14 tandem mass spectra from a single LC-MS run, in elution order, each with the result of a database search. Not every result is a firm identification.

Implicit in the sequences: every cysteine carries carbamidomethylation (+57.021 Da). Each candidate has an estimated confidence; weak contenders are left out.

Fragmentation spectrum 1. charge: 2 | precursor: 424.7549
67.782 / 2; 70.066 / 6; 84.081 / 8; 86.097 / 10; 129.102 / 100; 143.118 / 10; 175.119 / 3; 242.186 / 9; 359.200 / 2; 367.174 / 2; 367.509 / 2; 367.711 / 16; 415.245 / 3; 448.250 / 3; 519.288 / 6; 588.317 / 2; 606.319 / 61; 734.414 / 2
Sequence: LKSASVSR picked at isotope +1
Est. probability: 99%
Lower-ranked matches: nothing close
Stretches of unproven order: S5-S7
What each peak is: y1+ (175.119) | y4+ (448.250) | y5+ (519.288) | y6+ (606.319) | y7+ (734.414) | y7++ (367.711) | b2+ (242.186) | y7-NH3++ (359.200) | parent-H2O++ (415.245) | imm K-NH3 (84.081) | imm L/I (86.097)

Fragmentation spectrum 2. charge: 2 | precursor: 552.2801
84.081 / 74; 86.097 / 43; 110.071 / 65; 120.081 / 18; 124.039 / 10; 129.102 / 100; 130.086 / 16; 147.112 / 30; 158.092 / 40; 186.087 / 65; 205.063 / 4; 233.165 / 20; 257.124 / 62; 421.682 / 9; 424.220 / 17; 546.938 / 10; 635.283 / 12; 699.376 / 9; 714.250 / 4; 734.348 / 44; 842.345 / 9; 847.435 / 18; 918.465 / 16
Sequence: NAAIVACQQ(deam)K
Est. probability: 50%
Lower-ranked matches: NAAIVACQ(deam)QK (prob. 45%)
Positional isomers that this scan does not fully resolve.
What each peak is, assuming the first: y1+ (147.112) | y5+ (635.283) | y6+ (734.348) | y7+ (847.435) | y7++ (424.220) | y8+ (918.465) | b2+ (186.087) | b3+ (257.124) | y1-H2O+ (129.102) | y1-NH3+ (130.086) | a2+ (158.092) | imm K-NH3 (84.081) | imm L/I (86.097)

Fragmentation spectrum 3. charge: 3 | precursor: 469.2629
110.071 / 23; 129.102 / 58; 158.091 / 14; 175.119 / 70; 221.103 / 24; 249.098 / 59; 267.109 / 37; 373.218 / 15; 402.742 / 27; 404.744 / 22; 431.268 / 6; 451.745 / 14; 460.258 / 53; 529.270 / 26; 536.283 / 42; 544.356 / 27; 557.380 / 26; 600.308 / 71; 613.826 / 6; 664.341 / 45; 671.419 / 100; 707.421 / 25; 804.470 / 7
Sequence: ARTEAAPYLQKR picked at isotope +2
Est. probability: 99%
Lower-ranked matches: nothing close
Stretches of unproven order: A1-A5, Q10-K11
What each peak is: y1+ (175.119) | y3+ (431.268) | y4+ (544.356) | y5+ (707.421) | y6+ (804.470) | y6++ (402.742) | b5+ (529.270) | b6+ (600.308) | y1-NH3+ (158.091)

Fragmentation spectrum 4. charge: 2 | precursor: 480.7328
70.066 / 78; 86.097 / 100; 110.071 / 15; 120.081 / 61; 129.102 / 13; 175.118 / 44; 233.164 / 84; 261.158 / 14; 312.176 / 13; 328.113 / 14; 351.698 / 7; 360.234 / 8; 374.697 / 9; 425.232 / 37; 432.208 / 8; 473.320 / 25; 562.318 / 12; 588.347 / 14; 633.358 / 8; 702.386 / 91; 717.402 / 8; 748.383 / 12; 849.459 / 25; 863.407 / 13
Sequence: PDDAHLHR
Est. probability: 99%
Lower-ranked matches: nothing close
Cleavage: one end was not made by the enzyme | Stretches of unproven order: H5-L6
What each peak is: y1+ (175.118) | y2+ (312.176) | y4+ (562.318) | y5+ (633.358) | y6+ (748.383) | y6++ (374.697) | y7+ (863.407) | y7++ (432.208) | b3+ (328.113) | imm P (70.066) | imm L/I (86.097) | imm H (110.071)

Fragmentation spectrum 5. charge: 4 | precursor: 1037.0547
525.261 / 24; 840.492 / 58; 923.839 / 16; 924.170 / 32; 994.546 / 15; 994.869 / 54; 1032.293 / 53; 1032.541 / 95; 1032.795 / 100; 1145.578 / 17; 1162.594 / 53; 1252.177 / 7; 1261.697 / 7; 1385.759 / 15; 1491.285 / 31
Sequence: QQAHQLSQAGLPDPAVLEVKEPQKPAVNDDVPVLQQQK picked at isotope +2
Est. probability: 50%
Lower-ranked matches: QQAHQLSQAGLPDPAVLEVKEPQKPAVN(deam)DDVPVLQQQK picked at isotope +1 (prob. 5%)
A deamidated peptide is hard to tell from a heavier isotope of the unmodified one.
What each peak is, assuming the first: y7+ (840.492) | y25+++ (923.839) | y27++ (1491.285) | y27+++ (994.546) | b10++ (525.261) | b11+ (1162.594) | b11-NH3+ (1145.578) | parent-NH3++++ (1032.293) | y25+++ 13C (924.170) | parent-NH3++++ 13C (1032.541) | parent-NH3++++ 13C2 (1032.795)

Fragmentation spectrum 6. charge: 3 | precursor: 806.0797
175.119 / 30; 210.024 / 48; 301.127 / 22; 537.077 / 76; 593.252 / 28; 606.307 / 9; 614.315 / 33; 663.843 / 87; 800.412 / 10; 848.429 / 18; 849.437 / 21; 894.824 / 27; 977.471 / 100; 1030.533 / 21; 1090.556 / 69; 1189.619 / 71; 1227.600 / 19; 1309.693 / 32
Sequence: VVQEDRFTTIHIQ(deam)ELTCVAR
Est. probability: 90%
Lower-ranked matches: nothing close
Stretches of unproven order: V1-I10, E14-L15, T16-A19
What each peak is: y1+ (175.119) | y5+ (606.307) | y7+ (848.429) | y8+ (977.471) | y9+ (1090.556) | y10++ (614.315) | b10+ (1189.619) | b11++ (663.843) | parent-NH3+++ (800.412)

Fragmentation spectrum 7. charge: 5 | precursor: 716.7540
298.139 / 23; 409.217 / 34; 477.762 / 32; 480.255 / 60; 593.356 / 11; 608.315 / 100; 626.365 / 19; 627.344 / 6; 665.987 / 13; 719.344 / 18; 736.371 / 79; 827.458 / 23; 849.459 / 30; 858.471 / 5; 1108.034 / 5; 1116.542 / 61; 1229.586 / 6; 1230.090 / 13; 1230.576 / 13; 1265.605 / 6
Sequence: ELAHPHVVAIGETGLDYHYEPEAAELQQASFR picked at isotope +2
Est. probability: 90%
Lower-ranked matches: nothing close
Stretches of unproven order: E1-A9, I10-E12, T13-E20, P21-E22, A23-E25, S30-R32
What each peak is: y3+ (409.217) | y4+ (480.255) | y5+ (608.315) | y6+ (736.371) | y7+ (849.459) | b9++ (477.762) | b12++ (627.344) | b20++ (1116.542) | b22++ (1229.586) | y6-NH3+ (719.344) | internal PEA (298.139) | b22++ 13C (1230.090)

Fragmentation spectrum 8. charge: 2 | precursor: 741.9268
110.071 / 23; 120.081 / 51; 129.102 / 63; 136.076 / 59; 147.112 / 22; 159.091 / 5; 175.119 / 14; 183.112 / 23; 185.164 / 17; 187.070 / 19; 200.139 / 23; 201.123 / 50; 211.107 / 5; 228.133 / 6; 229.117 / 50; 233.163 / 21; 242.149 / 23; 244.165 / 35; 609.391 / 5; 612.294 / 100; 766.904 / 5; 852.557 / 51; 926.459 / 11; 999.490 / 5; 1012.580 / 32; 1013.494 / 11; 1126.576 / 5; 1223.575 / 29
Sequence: EVLQCPALTLLPK picked at isotope +1
Est. probability: 90%
Lower-ranked matches: nothing close
Stretches of unproven order: E1-V2, L3-Q4, P6-L11
What each peak is: y1+ (147.112) | y2+ (244.165) | y8+ (852.557) | y9+ (1012.580) | b2+ (229.117) | y1-H2O+ (129.102) | b2-H2O+ (211.107) | a2+ (201.123) | internal PALTLL (609.391)

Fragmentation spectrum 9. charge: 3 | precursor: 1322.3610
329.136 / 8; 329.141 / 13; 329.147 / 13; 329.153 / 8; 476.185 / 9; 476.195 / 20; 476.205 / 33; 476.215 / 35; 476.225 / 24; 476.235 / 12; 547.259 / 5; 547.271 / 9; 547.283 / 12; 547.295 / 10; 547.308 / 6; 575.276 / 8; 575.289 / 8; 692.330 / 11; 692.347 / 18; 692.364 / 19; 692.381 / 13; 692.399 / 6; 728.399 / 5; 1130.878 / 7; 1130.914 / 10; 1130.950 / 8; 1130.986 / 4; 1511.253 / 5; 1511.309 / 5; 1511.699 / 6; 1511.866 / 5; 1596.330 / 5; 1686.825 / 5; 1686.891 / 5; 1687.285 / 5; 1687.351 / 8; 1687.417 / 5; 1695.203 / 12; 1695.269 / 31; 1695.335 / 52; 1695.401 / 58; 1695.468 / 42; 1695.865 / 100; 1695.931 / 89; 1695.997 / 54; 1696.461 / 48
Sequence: FVNDVPTGIYTIPEISSIGKNEQELTQAKVPYEVGK picked at isotope +1
Est. probability: 60%
Lower-ranked matches: nothing close
What each peak is: y6+ (692.364) | y27++ (1511.309) | y29++ (1596.330) | y31++ (1695.401) | b4+ (476.215) | b5+ (575.289) | y31-NH3++ (1686.891)

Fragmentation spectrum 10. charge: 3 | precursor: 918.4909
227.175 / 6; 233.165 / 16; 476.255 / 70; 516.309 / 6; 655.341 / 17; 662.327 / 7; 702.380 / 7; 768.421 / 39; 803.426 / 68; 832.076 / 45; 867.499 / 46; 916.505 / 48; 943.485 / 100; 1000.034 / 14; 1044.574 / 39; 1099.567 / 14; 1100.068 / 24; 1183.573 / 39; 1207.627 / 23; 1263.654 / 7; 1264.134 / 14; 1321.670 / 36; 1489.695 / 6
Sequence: LVEGGAQLVPVGPDVNYQLTADLVER picked at isotope +1
Est. probability: 90%
Lower-ranked matches: nothing close
Stretches of unproven order: L1-Q7, P10-V15, A21-D22, L23-R26
What each peak is: y4+ (516.309) | y6+ (702.380) | y7+ (803.426) | y8+ (916.505) | y9+ (1044.574) | y10+ (1207.627) | y11+ (1321.670) | y17++ (943.485) | b7+ (655.341) | b8+ (768.421) | b9+ (867.499)

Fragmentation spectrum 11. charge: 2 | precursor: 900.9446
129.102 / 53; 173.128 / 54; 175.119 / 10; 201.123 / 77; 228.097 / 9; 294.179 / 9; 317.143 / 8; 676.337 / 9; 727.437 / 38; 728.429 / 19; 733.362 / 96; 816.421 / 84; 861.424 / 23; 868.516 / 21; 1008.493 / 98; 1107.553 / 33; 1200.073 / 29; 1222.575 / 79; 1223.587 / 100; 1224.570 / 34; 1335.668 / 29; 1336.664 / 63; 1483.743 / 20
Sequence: STGAFLDVFQGPEFAGR picked at isotope +2
Est. probability: 99%
Lower-ranked matches: nothing close
Stretches of unproven order: S1-A4, P12-G16
What each peak is: y1+ (175.119) | y6+ (676.337) | y7+ (733.362) | y8+ (861.424) | y9+ (1008.493) | y10+ (1107.553) | y11+ (1222.575) | y12+ (1335.668) | b4+ (317.143) | b3-H2O+ (228.097) | y11+ 13C (1223.587) | y12+ 13C (1336.664)

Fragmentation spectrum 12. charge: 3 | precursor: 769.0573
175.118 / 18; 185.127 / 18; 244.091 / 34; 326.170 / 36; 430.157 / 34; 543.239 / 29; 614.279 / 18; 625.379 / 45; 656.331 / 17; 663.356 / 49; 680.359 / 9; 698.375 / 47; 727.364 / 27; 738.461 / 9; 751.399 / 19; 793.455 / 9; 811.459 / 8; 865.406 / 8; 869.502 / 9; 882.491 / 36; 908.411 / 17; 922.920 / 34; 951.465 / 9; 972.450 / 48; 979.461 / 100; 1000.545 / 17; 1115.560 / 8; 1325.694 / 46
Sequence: NRFTSSGGTAPLDMMLHLISR picked at isotope +1
Est. probability: 90%
Lower-ranked matches: nothing close
Stretches of unproven order: N1-T9, P11-L12, H17-S20
What each peak is: y1+ (175.118) | y5+ (625.379) | y6+ (738.461) | y7+ (869.502) | y8+ (1000.545) | y9+ (1115.560) | y11+ (1325.694) | y11++ (663.356) | b9+ (908.411) | b10+ (979.461) | a10+ (951.465) | internal PLD (326.170)

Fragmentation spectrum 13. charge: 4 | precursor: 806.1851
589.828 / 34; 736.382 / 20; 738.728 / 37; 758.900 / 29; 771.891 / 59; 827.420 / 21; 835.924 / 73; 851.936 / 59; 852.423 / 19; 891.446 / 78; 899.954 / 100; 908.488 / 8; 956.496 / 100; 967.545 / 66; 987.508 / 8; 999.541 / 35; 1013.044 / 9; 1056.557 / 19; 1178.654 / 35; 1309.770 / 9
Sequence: LQRVEILDAASLLQQADQQLQEKEGQLR picked at isotope +1
Est. probability: 90%
Lower-ranked matches: nothing close
Stretches of unproven order: L1-D8, D17-L20, Q21-R28
What each peak is: y8+ (987.508) | y12++ (736.382) | y13++ (771.891) | y14++ (835.924) | y15++ (899.954) | y16++ (956.496) | y17++ (1013.044) | y18++ (1056.557) | b8+ (967.545) | b12+ (1309.770) | y14-NH3++ (827.420) | y15-NH3++ (891.446) | b11-H2O+ (1178.654) | b11-H2O++ (589.828)

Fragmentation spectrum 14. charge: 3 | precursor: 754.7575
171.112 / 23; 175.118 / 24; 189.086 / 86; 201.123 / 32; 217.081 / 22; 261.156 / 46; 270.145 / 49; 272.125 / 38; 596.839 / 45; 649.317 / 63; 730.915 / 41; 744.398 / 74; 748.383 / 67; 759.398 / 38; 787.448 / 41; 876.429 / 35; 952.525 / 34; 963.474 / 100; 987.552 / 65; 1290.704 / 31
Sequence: TSVAESLIGLFLNDQELKRK picked at isotope +1
Est. probability: 90%
Lower-ranked matches: nothing close
Stretches of unproven order: T1-S2, A4-L7, G9-L10, F11-K20
What each peak is: y10+ (1290.704) | y12++ (730.915) | y13++ (787.448) | y17++ (987.552) | b2+ (189.086) | b3-H2O+ (270.145)

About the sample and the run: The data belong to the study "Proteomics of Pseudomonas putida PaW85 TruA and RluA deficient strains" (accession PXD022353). Biological source: Pseudomonas putida KT2440. The sample: strain: PaW85 (KT2440 isogenic); material: whole cells; genotype: truA deletion; medium: M9 glucose + casamino acids; time: mid-log phase. The peptides result from digestion with trypsin. The mass spectrometer used for acquisition was LTQ Orbitrap XL.